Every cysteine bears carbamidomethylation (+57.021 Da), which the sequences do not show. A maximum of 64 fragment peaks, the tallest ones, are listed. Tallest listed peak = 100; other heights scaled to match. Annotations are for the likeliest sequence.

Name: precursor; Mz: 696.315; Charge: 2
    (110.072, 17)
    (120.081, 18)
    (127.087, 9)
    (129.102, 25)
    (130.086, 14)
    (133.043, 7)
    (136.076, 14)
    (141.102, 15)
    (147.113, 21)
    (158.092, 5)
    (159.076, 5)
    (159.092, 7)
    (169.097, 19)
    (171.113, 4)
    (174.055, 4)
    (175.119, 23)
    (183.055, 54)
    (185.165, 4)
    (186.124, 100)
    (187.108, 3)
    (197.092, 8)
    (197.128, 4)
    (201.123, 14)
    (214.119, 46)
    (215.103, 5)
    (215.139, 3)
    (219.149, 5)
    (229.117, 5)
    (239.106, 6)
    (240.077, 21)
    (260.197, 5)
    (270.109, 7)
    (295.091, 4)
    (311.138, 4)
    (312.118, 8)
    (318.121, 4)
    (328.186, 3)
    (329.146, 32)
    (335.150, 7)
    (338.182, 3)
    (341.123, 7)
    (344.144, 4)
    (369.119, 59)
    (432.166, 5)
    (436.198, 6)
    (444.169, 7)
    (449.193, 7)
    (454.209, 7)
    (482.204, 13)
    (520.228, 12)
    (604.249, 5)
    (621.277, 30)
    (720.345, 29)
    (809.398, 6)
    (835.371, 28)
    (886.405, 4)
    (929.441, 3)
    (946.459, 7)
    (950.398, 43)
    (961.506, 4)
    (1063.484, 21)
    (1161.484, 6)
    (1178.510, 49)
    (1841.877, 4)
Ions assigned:
mz,ion
133.043,C(cam) immonium
158.092,y1-17
175.119,y1
186.124,a2
187.108,int. VD-28
197.092,b2-17
201.123,int. VT
214.119,b2
215.103,int. VD
229.117,int. DI
311.138,b3-18
312.118,b3-17
318.121,y2-17
328.186,int. VDI
329.146,b3
335.150,y2
344.144,int. DIN(deam)
432.166,y3-17
449.193,y3
520.228,y4
604.249,y5-17
621.277,y5
720.345,y6
835.371,y7
950.398,y8
1063.484,y9
1161.484,y10-17
1178.510,y10
Sequence: NVDIN(deam)DVTANCR - 99%
Modifications: deamidation on N5 | Formula: C54H90N18O23S | Calculated monoisotopic mass: 1390.6147 Da | Intensity explained: 55% | Neutral mass: 1390.615 Da

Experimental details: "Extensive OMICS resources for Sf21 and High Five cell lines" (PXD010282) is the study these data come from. The study covers Spodoptera frugiperda and Trichoplusia ni. Sample conditions: strain: Sf21; material: cells; extract: tryptic peptides, high pH reversed-phase prefractionated; method: MaxQuant Andromeda peak list, HCD FTMS. Digestion: trypsin. Fragment peaks have been charge-reduced to 1+ wherever their charge could be determined.